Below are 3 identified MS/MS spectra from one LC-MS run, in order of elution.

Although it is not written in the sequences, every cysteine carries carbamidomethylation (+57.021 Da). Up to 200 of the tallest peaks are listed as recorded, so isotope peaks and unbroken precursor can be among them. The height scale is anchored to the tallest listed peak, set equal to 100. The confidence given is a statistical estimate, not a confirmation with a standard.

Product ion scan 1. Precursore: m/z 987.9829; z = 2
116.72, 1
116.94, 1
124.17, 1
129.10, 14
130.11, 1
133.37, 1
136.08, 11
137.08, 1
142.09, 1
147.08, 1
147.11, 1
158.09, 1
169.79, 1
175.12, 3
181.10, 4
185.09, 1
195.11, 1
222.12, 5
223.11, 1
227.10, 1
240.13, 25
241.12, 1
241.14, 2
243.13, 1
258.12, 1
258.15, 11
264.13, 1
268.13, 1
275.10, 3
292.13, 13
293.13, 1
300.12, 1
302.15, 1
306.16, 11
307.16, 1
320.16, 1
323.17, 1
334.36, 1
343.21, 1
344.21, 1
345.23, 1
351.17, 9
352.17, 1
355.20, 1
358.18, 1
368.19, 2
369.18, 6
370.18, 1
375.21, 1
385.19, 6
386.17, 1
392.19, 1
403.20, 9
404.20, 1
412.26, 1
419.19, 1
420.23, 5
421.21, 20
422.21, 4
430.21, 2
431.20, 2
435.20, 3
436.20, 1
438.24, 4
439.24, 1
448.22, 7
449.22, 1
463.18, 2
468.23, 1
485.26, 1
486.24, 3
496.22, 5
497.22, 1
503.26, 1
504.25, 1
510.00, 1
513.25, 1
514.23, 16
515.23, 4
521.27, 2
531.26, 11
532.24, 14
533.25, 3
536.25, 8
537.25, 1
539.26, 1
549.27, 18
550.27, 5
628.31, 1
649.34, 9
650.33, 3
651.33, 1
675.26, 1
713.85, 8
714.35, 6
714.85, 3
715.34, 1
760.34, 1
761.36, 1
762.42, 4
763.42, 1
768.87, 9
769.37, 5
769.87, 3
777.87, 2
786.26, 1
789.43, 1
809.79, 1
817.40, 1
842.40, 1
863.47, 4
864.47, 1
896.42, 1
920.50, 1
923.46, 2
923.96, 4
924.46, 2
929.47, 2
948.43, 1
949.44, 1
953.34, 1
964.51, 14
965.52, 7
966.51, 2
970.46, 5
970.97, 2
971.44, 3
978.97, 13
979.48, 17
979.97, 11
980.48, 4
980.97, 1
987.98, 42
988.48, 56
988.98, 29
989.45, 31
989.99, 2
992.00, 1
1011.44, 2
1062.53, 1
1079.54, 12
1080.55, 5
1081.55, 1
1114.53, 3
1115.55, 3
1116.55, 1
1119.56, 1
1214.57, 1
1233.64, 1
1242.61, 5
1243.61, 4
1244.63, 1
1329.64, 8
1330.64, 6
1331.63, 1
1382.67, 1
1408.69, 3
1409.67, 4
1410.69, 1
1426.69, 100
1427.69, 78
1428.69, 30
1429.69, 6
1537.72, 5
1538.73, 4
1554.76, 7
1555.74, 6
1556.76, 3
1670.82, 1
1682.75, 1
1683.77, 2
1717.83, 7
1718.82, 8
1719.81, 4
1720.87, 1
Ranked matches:
- EKYQPSYDTTILTEMR	confident, 99%
Modifications: none; Monoisotopic mass: 1973.9404 Da; Bond coverage: 15 of 15; Precursor neutral mass: 1973.951 Da
Fragment matches: 175.12 is y1 +R | 306.16 is y2 +M | 435.20 is y3 +E | 536.25 is y4 +T | 649.34 is y5 +L | 762.42 is y6 +I | 863.47 is y7 +T | 964.51 is y8 +T | 1079.54 is y9 +D | 1242.61 is y10 +Y | 1329.64 is y11 +S | 1426.69 is y12 +P | 713.85 is y12^2+ | 1554.76 is y13 +Q | 777.87 is y13^2+ | 1717.83 is y14 +Y | 923.46 is y15^2+ +K | 258.15 is b2 +EK | 421.21 is b3 +Y | 549.27 is b4 +Q | 896.42 is b7 +PSY | 1011.44 is b8 +D | 158.09 is y1-NH3 | 1408.69 is y12-H2O | 1409.67 is y12-NH3 | 1537.72 is y13-NH3 | 768.87 is y13-H2O^2+ | 240.13 is b2-H2O | 241.12 is b2-NH3 | 403.20 is b3-H2O | 531.26 is b4-H2O | 532.24 is b4-NH3 | 628.31 is b5-H2O | 715.34 is b6-H2O | 521.27 is a4 | 978.97 is parent-H2O^2+ | 987.98 is parent^2+ | 185.09 is internal-PS | 264.13 is internal-YQ-CO | 292.13 is internal-YQ | 420.23 is internal-KYQ | 463.18 is internal-PSYD | 136.08 is imm Y | 137.08 is imm Y iso1 | 241.14 is b2-H2O iso1 | 293.13 is internal-YQ iso1 | 307.16 is y2 iso1 | 404.20 is b3-H2O iso1 | 422.21 is b3 iso1 | 436.20 is y3 iso1 | 533.25 is b4-NH3 iso1 | 537.25 is y4 iso1 | 550.27 is b4 iso1 | 650.33 is y5 iso1 | 651.33 is y5 iso2 | 714.35 is y12^2+ iso1 | 714.85 is y12^2+ iso2 | 763.42 is y6 iso1 | 769.37 is y13-H2O^2+ iso1 | 769.87 is y13-H2O^2+ iso2 | 864.47 is y7 iso1 | 923.96 is y15^2+ iso1 | 924.46 is y15^2+ iso2 | 965.52 is y8 iso1 | 979.48 is parent-H2O^2+ iso1 | 979.97 is parent-H2O^2+ iso2 | 980.48 is parent-H2O^2+ iso3 | 988.48 is parent^2+ iso1 | 988.98 is parent^2+ iso2 | 1080.55 is y9 iso1 | 1081.55 is y9 iso2 | 1243.61 is y10 iso1 | 1330.64 is y11 iso1 | 1427.69 is y12 iso1 | 1428.69 is y12 iso2 | 1429.69 is y12 iso3 | 1538.73 is y13-NH3 iso1

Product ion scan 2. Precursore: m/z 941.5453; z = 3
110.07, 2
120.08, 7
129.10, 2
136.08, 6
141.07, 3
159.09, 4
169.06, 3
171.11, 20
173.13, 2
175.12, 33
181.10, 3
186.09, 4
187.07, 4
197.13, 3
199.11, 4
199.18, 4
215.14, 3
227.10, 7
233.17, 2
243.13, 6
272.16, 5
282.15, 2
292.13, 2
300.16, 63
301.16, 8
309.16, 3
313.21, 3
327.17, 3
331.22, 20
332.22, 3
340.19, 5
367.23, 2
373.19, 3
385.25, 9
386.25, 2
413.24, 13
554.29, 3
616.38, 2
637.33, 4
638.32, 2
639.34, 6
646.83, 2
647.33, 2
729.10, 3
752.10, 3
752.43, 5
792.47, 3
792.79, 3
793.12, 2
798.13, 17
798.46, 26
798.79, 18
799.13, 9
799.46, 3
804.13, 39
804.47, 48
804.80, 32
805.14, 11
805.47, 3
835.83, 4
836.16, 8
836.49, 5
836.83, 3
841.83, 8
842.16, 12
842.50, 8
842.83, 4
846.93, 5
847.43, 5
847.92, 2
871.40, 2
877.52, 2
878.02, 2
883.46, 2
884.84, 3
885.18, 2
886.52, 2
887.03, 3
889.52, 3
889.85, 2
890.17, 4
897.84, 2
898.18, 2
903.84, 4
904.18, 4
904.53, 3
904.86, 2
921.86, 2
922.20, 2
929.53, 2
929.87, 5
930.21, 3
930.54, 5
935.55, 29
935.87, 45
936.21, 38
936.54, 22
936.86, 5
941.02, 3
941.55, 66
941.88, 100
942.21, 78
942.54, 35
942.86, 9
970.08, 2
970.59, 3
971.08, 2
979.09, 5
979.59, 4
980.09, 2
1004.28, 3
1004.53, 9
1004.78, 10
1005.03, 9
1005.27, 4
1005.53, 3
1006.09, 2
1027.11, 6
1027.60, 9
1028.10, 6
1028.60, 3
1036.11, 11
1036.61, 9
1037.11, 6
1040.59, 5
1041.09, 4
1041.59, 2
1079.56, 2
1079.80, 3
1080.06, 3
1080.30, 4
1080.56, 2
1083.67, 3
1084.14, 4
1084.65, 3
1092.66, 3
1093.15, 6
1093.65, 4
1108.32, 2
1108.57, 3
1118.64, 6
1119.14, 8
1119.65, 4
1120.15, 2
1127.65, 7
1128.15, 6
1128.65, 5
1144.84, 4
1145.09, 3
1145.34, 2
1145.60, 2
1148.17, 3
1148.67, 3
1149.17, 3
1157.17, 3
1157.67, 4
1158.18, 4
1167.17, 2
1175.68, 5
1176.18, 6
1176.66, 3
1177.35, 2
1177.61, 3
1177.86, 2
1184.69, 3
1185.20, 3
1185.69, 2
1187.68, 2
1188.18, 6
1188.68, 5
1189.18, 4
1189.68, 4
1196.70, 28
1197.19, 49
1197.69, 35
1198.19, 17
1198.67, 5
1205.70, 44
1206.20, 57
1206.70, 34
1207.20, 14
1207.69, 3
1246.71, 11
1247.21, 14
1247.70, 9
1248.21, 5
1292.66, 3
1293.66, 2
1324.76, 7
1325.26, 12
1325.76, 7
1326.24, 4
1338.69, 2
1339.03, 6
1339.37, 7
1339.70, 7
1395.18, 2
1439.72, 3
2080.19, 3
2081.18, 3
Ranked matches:
- LGELPEINGKLVKSIFRVVFHDRR	probable, 90%
Modifications: none; Monoisotopic mass: 2821.6079 Da; Bond coverage: 10 of 23; Precursor neutral mass: 2821.614 Da
Fragment matches: 175.12 is y1 +R | 331.22 is y2 +R | 886.52 is y14^2+ | 979.09 is y16^2+ +GK | 1036.11 is y17^2+ +N | 1092.66 is y18^2+ +I | 1157.17 is y19^2+ +E | 1205.70 is y20^2+ +P | 841.83 is y21^3+ +L | 884.84 is y22^3+ +E | 171.11 is b2 +LG | 300.16 is b3 +E | 413.24 is b4 +L | 639.34 is b6 +PE | 752.43 is b7 +I | 1246.71 is b22^2+ | 1324.76 is b23^2+ +R | 877.52 is y14-H2O^2+ | 970.08 is y16-H2O^2+ | 1027.11 is y17-H2O^2+ | 1027.60 is y17-NH3^2+ | 1084.14 is y18-NH3^2+ | 1148.17 is y19-H2O^2+ | 1196.70 is y20-H2O^2+ | 1197.19 is y20-NH3^2+ | 282.15 is b3-H2O | 272.16 is a3 | 385.25 is a4 | 935.55 is parent-H2O^3+ | 941.55 is parent^3+ | 169.06 is internal-GE-H2O | 187.07 is internal-GE | 199.11 is internal-PE-CO | 215.14 is internal-EL-CO | 227.10 is internal-PE | 243.13 is internal-EL | 340.19 is internal-ELP | 110.07 is imm H | 120.08 is imm F | 301.16 is b3 iso1 | 332.22 is y2 iso1 | 386.25 is a4 iso1 | 842.16 is y21^3+ iso1 | 842.50 is y21^3+ iso2 | 842.83 is y21^3+ iso3 | 878.02 is y14-H2O^2+ iso1 | 885.18 is y22^3+ iso1 | 887.03 is y14^2+ iso1 | 935.87 is parent-H2O^3+ iso1 | 936.21 is parent-H2O^3+ iso2 | 936.54 is parent-H2O^3+ iso3 | 941.88 is parent^3+ iso1 | 942.21 is parent^3+ iso2 | 942.54 is parent^3+ iso3 | 979.59 is y16^2+ iso1 | 980.09 is y16^2+ iso2 | 1028.10 is y17-NH3^2+ iso1 | 1028.60 is y17-NH3^2+ iso2 | 1036.61 is y17^2+ iso1 | 1037.11 is y17^2+ iso2 | 1093.15 is y18^2+ iso1 | 1093.65 is y18^2+ iso2 | 1148.67 is y19-H2O^2+ iso1 | 1149.17 is y19-H2O^2+ iso2 | 1157.67 is y19^2+ iso1 | 1158.18 is y19^2+ iso2 | 1197.69 is y20-NH3^2+ iso1 | 1198.19 is y20-NH3^2+ iso2 | 1206.20 is y20^2+ iso1 | 1206.70 is y20^2+ iso2 | 1207.20 is y20^2+ iso3 | 1247.21 is b22^2+ iso1 | 1247.70 is b22^2+ iso2 | 1248.21 is b22^2+ iso3 | 1325.26 is b23^2+ iso1 | 1325.76 is b23^2+ iso2

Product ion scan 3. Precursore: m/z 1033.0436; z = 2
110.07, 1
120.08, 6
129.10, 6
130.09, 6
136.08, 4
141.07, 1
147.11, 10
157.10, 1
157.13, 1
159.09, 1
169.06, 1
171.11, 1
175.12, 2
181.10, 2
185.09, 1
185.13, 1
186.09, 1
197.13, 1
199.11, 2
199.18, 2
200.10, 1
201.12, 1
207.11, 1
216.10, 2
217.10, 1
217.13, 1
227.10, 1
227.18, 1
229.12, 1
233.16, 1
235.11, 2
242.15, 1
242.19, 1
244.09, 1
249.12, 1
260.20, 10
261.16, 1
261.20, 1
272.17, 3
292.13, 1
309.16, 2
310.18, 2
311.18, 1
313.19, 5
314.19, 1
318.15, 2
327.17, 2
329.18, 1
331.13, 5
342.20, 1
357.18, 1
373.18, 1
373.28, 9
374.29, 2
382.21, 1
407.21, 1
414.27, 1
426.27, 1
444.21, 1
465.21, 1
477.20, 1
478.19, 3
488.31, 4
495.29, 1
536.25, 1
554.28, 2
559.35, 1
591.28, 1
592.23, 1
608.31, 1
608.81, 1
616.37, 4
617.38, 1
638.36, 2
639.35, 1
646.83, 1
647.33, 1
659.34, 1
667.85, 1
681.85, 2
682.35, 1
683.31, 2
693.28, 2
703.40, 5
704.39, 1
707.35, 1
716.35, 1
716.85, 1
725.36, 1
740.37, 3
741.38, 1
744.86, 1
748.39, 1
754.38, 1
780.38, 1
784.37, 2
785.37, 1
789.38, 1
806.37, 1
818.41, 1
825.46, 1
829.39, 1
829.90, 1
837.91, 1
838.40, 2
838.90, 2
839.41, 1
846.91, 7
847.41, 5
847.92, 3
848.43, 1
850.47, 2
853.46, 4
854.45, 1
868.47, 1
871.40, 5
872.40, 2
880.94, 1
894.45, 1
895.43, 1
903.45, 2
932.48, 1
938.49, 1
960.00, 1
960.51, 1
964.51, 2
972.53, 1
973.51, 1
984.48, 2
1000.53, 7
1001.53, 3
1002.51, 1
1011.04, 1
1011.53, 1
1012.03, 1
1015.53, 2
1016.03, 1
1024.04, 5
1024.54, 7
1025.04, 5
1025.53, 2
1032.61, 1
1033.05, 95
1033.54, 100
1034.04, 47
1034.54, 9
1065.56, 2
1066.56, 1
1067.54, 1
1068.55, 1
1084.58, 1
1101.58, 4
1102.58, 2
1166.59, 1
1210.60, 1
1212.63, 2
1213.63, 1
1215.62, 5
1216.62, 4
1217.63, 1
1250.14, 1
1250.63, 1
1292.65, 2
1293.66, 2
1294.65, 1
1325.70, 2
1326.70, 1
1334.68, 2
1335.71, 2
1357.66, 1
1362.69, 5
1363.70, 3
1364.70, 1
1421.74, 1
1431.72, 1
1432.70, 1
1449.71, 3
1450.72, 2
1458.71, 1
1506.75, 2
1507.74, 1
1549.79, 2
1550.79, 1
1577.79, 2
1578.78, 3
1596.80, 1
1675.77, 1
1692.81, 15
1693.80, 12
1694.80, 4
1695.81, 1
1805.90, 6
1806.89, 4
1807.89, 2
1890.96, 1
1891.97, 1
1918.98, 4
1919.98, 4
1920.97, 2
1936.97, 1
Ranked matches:
- FSTFTRLFTNFSGADLLK	confident, 99%
Modifications: none; Monoisotopic mass: 2064.0680 Da; Bond coverage: 13 of 17; Precursor neutral mass: 2064.073 Da
Fragment matches: 147.11 is y1 +K | 260.20 is y2 +L | 373.28 is y3 +L | 488.31 is y4 +D | 559.35 is y5 +A | 616.37 is y6 +G | 703.40 is y7 +S | 850.47 is y8 +F | 964.51 is y9 +N | 1065.56 is y10 +T | 1212.63 is y11 +F | 1325.70 is y12 +L | 235.11 is b2 +FS | 740.37 is b6 | 853.46 is b7 +L | 1000.53 is b8 +F | 1101.58 is b9 +T | 1215.62 is b10 +N | 608.31 is b10^2+ | 1362.69 is b11 +F | 681.85 is b11^2+ | 1449.71 is b12 +S | 725.36 is b12^2+ | 1506.75 is b13 +G | 1577.79 is b14 +A | 789.38 is b14^2+ | 1692.81 is b15 +D | 846.91 is b15^2+ | 1805.90 is b16 +L | 903.45 is b16^2+ | 1918.98 is b17 +L | 960.00 is b17^2+ | 129.10 is y1-H2O | 130.09 is y1-NH3 | 242.19 is y2-H2O | 217.10 is b2-H2O | 318.15 is b3-H2O | 465.21 is b4-H2O | 1431.72 is b12-H2O | 1432.70 is b12-NH3 | 716.35 is b12-H2O^2+ | 716.85 is b12-NH3^2+ | 744.86 is b13-H2O^2+ | 780.38 is b14-H2O^2+ | 1675.77 is b15-NH3 | 837.91 is b15-H2O^2+ | 838.40 is b15-NH3^2+ | 894.45 is b16-H2O^2+ | 207.11 is a2 | 825.46 is a7 | 972.53 is a8 | 1549.79 is a14 | 1024.04 is parent-H2O^2+ | 1033.05 is parent^2+ | 199.18 is internal-LL-CO | 201.12 is internal-DL-CO | 216.10 is internal-TN | 227.18 is internal-LL | 229.12 is internal-DL | 233.16 is internal-LF-CO | 244.09 is internal-GAD | 249.12 is internal-TF | 261.16 is internal-LF | 292.13 is internal-FSG | 331.13 is internal-SGAD | 342.20 is internal-DLL | 357.18 is internal-GADL | 120.08 is imm F | 261.20 is y2 iso1 | 374.29 is y3 iso1 | 608.81 is b10^2+ iso1 | 617.38 is y6 iso1 | 682.35 is b11^2+ iso1 | 741.38 is b6 iso1 | 838.90 is b15-NH3^2+ iso1 | 839.41 is b15-NH3^2+ iso2 | 847.41 is b15^2+ iso1 | 847.92 is b15^2+ iso2 | 960.51 is b17^2+ iso1 | 1001.53 is b8 iso1 | 1024.54 is parent-H2O^2+ iso1 | 1025.04 is parent-H2O^2+ iso2 | 1025.53 is parent-H2O^2+ iso3 | 1033.54 is parent^2+ iso1 | 1034.04 is parent^2+ iso2 | 1034.54 is parent^2+ iso3 | 1066.56 is y10 iso1 | 1102.58 is b9 iso1 | 1213.63 is y11 iso1 | 1216.62 is b10 iso1 | 1217.63 is b10 iso2 | 1326.70 is y12 iso1 | 1363.70 is b11 iso1 | 1364.70 is b11 iso2 | 1450.72 is b12 iso1 | 1507.74 is b13 iso1 | 1550.79 is a14 iso1 | 1578.78 is b14 iso1 | 1693.80 is b15 iso1 | 1694.80 is b15 iso2 | 1695.81 is b15 iso3 | 1806.89 is b16 iso1 | 1807.89 is b16 iso2 | 1919.98 is b17 iso1 | 1920.97 is b17 iso2

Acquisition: Species of origin: Homo sapiens. Peptides were generated by digestion with trypsin. The spectra were recorded with HCD fragmentation.